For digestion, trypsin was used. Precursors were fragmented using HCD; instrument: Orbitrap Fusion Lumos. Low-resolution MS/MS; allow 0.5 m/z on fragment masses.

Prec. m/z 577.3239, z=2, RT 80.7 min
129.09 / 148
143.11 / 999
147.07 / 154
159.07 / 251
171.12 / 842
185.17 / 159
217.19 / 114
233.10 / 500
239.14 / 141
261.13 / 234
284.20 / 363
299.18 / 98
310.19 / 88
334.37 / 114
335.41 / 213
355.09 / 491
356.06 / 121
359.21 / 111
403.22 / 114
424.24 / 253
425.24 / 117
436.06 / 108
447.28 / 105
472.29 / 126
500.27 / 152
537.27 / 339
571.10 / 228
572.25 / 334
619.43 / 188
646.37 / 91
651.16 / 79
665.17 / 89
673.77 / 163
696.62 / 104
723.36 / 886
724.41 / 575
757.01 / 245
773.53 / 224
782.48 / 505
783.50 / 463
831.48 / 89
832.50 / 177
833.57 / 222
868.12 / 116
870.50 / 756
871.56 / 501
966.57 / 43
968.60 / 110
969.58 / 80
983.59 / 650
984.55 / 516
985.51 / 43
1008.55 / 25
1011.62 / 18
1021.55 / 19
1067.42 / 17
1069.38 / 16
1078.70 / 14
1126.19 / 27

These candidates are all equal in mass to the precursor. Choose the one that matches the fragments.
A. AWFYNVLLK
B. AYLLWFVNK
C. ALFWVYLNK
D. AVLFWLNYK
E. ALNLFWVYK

Answer: D
Match counts for b and y ions: 2 for A, 2 for B, 5 for C, 10 for D and 5 for E.

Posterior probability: 99%
Fragment matches:
129.09	y1-H2O
143.11	a2
147.07	y1
159.07	immonium W
171.12	b2
284.20	b3
310.19	y2
424.24	y3
537.27	y4
723.36	y5
870.50	y6
871.56	y6 M+1
966.57	y7-NH3
983.59	y7
984.55	y7 M+1